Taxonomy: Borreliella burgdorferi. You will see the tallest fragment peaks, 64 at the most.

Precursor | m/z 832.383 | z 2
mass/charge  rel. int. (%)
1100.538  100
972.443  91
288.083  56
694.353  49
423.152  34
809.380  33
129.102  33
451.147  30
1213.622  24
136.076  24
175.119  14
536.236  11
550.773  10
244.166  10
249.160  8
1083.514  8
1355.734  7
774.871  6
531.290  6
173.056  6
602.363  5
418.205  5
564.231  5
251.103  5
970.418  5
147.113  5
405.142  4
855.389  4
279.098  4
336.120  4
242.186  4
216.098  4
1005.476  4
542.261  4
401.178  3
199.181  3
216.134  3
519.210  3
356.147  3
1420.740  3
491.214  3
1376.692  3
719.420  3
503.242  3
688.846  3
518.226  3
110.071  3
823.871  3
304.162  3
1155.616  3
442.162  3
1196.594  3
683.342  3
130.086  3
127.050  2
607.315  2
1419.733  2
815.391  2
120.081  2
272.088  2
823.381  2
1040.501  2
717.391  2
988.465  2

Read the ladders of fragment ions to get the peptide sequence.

Converting the precursor at m/z 832.383 (2+) to neutral mass gives 1662.751 Da.

y series, C-terminal end first, starting from the mass of water plus a proton (19.018):
y1 175.119: +156.101 = R
y2 304.162: +129.043 = E
y3 418.205: +114.043 = N
y4 531.290: +113.085 = L/I
y5 694.353: +163.063 = Y
y6 809.380: +115.027 = D
y7 972.443: +163.063 = Y
y8 1100.538: +128.095 = K
y9 1213.622: +113.084 = L/I
y10 1376.692: +163.070 = Y
End of the y ladder to MH+: 287.07 = residues left unassigned

b-ion series, N-terminus onward, starting at 1.007 (a proton):
b2 173.056: +172.049 = a gap that fits D + G (order open)
b3 288.083: +115.027 = D
b4 451.147: +163.064 = Y
b5 564.231: +113.084 = L/I
b7 855.389: +291.158 = a gap that fits K + Y (order open)
b8 970.418: +115.029 = D

Sequence with mass gaps: (172.049 Da)DYLKYDYLNER. L = Leu or Ile.

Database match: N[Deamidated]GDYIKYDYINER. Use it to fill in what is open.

172.049 = N[Deamidated]G (calculated 172.048)
Total: 1662.753 Da calculated, 1662.751 Da from the precursor.

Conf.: almost certain
Identified fragments: 1100.538: y8 | 972.443: y7 | 288.083: b3 | 694.353: y5 | 423.152: a4 | 809.380: y6 | 451.147: b4 | 1213.622: y9 | 136.076: imm(Y) | 175.119: y1 | 536.236: a5 | 550.773: y8(2+) | 1083.514: y8-NH3 | 774.871: y12(2+) | 531.290: y4 | 173.056: b2 | 418.205: y3 | 564.231: b5 | 251.103: internal DY-CO | 970.418: b8 | 855.389: b7 | 279.098: internal DY | 336.120: internal GDY | 242.186: internal IK | 542.261: y8-NH3(2+) | 401.178: y3-NH3 | 1376.692: y10 | 688.846: y10(2+) | 823.871: precursor-NH3(2+) | 304.162: y2 | 442.162: internal YDY | 1196.594: y9-NH3 | 607.315: y9(2+) | 823.381: precursor-H2O(2+)